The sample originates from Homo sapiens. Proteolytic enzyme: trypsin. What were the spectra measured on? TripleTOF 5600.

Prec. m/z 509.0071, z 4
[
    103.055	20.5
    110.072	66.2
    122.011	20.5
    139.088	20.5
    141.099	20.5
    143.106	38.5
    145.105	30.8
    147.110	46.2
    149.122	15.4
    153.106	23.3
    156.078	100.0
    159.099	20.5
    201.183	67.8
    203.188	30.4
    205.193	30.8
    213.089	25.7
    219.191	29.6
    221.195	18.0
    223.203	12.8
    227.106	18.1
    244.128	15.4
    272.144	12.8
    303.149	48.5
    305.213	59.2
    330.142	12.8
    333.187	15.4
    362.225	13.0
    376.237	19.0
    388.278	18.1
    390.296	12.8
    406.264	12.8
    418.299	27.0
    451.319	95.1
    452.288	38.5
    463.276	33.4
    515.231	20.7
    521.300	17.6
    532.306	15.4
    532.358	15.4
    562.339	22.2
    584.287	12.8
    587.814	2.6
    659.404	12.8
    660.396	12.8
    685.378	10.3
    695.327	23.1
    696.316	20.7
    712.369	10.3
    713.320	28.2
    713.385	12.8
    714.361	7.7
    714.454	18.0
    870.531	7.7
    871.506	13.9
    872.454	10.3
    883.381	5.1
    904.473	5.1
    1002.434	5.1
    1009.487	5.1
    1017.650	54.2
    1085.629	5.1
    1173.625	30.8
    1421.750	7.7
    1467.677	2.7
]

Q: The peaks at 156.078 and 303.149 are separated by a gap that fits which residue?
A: The two peaks differ by 147.071; this matches phenylalanine (F), residue mass 147.068.

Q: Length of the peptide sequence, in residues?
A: 12 residues.

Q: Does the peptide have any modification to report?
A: Yes: an iTRAQ 8-plex tag on the N-terminus, methylthio (MMTS) blocking on C3 and an iTRAQ 8-plex tag on K8.

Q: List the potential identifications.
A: [iTRAQ8plex]-TGC[Methylthio]TFPEK[iTRAQ8plex]PDFH
Match probability: 0.99

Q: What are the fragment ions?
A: 110.07 -> immonium H, 156.08 -> y1+, 303.15 -> y2+, 406.26 -> b1+, 515.23 -> y4+, 584.29 -> a3+, 695.33 -> b4-H2O+, 713.32 -> b4+, 1173.63 -> y7+, 1421.75 -> y9+

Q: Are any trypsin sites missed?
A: Missed cleavages: none.

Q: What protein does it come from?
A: Adenosine kinase (ADK, P55263), residues 351 to 362.

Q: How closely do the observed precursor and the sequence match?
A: By calculation the m/z is 509.0075, which means an error of -0.7 ppm.

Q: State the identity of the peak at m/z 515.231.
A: Identity of m/z 515.231: y4+ - the last 4 residues (PDFH), charge 1+.